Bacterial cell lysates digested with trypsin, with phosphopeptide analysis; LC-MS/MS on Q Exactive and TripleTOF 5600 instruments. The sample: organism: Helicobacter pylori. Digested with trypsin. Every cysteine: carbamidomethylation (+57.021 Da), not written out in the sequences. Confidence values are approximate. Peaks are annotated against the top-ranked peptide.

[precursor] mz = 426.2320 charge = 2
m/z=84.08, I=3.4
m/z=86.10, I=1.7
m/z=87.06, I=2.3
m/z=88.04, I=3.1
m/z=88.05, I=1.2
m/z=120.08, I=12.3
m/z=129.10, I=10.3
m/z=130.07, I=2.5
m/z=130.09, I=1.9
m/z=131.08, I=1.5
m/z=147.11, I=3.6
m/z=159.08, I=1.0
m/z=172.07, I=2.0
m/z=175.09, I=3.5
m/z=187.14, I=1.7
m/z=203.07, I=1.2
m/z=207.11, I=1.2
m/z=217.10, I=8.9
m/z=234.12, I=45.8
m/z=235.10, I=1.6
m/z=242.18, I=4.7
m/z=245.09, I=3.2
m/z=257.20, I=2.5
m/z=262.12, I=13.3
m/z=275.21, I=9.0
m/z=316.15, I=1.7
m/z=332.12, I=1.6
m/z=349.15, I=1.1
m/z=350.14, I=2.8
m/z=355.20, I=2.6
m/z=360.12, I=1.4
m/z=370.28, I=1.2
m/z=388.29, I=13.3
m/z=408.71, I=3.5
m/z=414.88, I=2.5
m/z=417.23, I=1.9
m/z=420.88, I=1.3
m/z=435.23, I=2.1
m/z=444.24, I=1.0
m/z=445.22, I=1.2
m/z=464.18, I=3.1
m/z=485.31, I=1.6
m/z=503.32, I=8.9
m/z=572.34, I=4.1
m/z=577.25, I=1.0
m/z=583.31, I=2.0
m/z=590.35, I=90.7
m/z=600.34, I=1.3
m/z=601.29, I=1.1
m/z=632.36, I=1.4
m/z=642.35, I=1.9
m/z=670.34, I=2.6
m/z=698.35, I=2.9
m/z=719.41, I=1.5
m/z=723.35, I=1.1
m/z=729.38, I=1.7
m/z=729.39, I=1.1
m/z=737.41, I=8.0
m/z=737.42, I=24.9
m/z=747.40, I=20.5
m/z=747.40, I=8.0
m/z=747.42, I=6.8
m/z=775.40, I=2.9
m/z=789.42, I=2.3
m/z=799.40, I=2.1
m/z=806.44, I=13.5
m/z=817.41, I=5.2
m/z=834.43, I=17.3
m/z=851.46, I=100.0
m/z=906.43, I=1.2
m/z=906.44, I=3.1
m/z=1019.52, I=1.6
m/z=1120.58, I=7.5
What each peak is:
* 147.11 = y1
* 275.21 = y2
* 388.29 = y3
* 503.32 = y4
* 590.35 = y5
* 737.42 = y6
* 262.12 = b2
* 349.15 = b3
* 464.18 = b4
* 577.25 = b5
* 129.10 = y1-H2O
* 130.09 = y1-NH3
* 257.20 = y2-H2O
* 370.28 = y3-H2O
* 485.31 = y4-H2O
* 572.34 = y5-H2O
* 719.41 = y6-H2O
* 245.09 = b2-NH3
* 332.12 = b3-NH3
* 234.12 = a2
* 417.23 = prec-H2O(2+)
* 851.46 = prec
* 203.07 = int SD
* 242.18 = int IK
* 316.15 = int SDI
* 350.14 = int FSD
* 88.04 = imm. D
* 120.08 = imm. F
Putative peptide: NFSDIKK (0.65); NFSDLKK (0.35)